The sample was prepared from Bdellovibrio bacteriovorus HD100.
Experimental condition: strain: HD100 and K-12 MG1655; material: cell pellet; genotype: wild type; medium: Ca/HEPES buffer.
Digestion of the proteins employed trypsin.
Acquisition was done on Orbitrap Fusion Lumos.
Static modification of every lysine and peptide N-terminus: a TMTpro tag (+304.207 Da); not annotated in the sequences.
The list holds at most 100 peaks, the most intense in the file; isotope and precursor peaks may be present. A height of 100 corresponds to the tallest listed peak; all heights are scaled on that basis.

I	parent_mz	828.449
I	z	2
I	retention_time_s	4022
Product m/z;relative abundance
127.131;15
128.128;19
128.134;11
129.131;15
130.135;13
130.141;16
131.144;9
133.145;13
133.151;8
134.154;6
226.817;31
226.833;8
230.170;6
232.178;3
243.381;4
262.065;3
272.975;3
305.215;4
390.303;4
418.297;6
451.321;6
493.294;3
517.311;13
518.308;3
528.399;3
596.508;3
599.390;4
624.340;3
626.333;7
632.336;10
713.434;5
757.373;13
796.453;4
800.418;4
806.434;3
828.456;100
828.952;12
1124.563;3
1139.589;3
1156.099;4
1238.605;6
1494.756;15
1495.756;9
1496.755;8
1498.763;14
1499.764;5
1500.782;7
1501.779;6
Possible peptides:
1. LNYTIDDTLQR	0.99
Formula: C66[13C]7H119N17[15N]2O24 | Calculated monoisotopic mass: 1654.8851 Da | Share of listed intensity explained: 61% | Backbone bonds with an ion: 5 of 10 | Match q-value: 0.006 | From protein: Penicillin-binding protein transpeptidase domain (pbpB, Q6MHL9) | Protein positions: 98-108 | Measured neutral mass: 1654.883 Da | Order not shown by the fragments: Y3-T4, I5-D6, T8-R11
Fragment annotation:
127.13,tag reporter
128.13,tag reporter
128.13,tag reporter
129.13,tag reporter
130.14,tag reporter
130.14,tag reporter
131.14,tag reporter
133.15,tag reporter
133.15,tag reporter
134.15,tag reporter
305.22,cleaved tag
390.30,a(1)
418.30,b(1)
517.31,y(4)
632.34,y(5)
796.45,b(4)
828.46,precursor^2
828.95,precursor^2+i
1124.56,y(9)
1139.59,b(7)
1238.61,y(10)